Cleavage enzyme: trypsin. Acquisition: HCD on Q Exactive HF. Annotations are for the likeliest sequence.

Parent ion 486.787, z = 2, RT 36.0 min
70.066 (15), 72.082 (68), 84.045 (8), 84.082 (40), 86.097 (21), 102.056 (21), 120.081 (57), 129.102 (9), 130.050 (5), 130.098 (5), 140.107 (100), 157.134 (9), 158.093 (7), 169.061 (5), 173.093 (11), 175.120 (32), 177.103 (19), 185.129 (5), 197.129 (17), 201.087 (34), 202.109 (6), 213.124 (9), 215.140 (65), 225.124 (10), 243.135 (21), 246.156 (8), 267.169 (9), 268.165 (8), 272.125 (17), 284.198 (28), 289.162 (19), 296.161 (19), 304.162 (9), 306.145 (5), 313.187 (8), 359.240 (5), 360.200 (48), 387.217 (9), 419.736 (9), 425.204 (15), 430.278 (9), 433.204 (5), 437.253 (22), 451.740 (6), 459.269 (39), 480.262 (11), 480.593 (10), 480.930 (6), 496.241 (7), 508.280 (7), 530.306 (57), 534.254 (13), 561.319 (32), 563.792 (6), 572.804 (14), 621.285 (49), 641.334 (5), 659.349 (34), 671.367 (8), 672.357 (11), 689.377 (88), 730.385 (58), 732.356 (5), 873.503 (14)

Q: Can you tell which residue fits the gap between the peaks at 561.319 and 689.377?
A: A residue mass of 128.059, that of glutamine (Q), matches the observed gap of 128.058.

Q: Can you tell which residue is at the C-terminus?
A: R, arginine.

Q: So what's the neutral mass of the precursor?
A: 971.559 Da, where the mass equals 2 times (m/z − 1.00728).

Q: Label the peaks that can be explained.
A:
175.12 → y1 +R
246.16 → y2 +A
430.28 → y3 +K(prop)
561.32 → y4 +M
689.38 → y5 +Q
873.50 → y6 +K(prop)
437.25 → y6++
284.20 → b2 +VK(prop)
158.09 → y1-NH3
672.36 → y5-NH3
267.17 → b2-NH3
72.08 → imm V
84.05 → imm Q-NH3

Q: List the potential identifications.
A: VK(prop)QMK(prop)AR (fairly high, 90%)

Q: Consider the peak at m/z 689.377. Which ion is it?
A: The ion observed at m/z 689.377 is y5. It represents the last 5 residues (QMKAR), charge 1+.

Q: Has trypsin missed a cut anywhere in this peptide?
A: It has none.